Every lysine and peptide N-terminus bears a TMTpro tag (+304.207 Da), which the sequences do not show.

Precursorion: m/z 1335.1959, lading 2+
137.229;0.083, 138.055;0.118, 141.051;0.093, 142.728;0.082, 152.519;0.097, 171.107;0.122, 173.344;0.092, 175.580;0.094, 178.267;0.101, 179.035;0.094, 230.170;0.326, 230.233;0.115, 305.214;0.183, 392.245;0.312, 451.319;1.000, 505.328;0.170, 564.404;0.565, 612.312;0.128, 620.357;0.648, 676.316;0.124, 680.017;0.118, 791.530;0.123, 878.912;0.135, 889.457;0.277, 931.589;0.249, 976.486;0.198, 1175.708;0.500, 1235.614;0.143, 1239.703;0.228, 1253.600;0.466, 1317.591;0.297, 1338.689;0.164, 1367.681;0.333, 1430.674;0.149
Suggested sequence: SLDGM[+15.9949]ESYNLPFGM[+15.9949]NIIK, probability 90%
Mods: oxidation on M5 and oxidation on M14
Precursor mass error: +1.3 ppm
Backbone bonds with an ion: 8 of 17
Protein match: Solute carrier family 23 member 2 (Slc23a2, Q9EPR4)
Taxon: Mus musculus
Residues the ladder does not order: G4-N9, P11-M14, N15-I16
Matched peaks: 451.319 is y1; 564.404 is y2; 791.530 is y4; 1239.703 is y8; 392.245 is b1; 505.328 is b2; 620.357 is b3; 1317.591 is b9; 1430.674 is b10; 931.589 is y6-CH4SO; 1175.708 is y8-CH4SO; 889.457 is b6-CH4SO; 976.486 is b7-CH4SO; 1253.600 is b9-CH4SO; 305.214 is whole tag

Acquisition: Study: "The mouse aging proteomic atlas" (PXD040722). The sample material stems from Mus musculus. Recorded for this sample: strain: C57BL/6J; genotype: wild type; mixed in run: ages 6, 15, 24 and 30 months. Protein cleavage by trypsin. These spectra were measured on Orbitrap Fusion Lumos.